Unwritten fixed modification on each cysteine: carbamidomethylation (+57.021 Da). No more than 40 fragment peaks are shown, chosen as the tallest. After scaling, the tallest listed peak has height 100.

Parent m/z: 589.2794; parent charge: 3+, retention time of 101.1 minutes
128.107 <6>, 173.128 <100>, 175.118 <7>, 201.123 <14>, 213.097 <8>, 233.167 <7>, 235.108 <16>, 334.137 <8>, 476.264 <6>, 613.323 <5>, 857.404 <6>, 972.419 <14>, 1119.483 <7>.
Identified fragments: 175.118 y1 +R; 476.264 y4 +AMV; 613.323 y5 +H; 972.419 y8 +DDE; 1119.483 y9 +F; 201.123 b2 +SL; 173.128 a2; 334.137 ADF internal
Suggested sequence: SLADFLFDDEHAMVR
Reliability: secure, 99%
Chemical formula: C78H116N20O25S
Monoisotopic mass: 1764.8141 Da
Share of listed intensity explained: 79%
Cleavages seen: 6 of 14
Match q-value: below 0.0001
Neutral mass: 1764.816 Da
Residues the ladder does not order: S1-L2, A3-L6, D8-E10, A12-V14

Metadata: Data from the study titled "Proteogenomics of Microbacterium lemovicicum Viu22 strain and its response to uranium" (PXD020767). The sample originates from Microbacterium sp. LEw-1055. Sample conditions: strain: Viu22. For digestion, trypsin was used. Analysis was carried out on Q Exactive HF.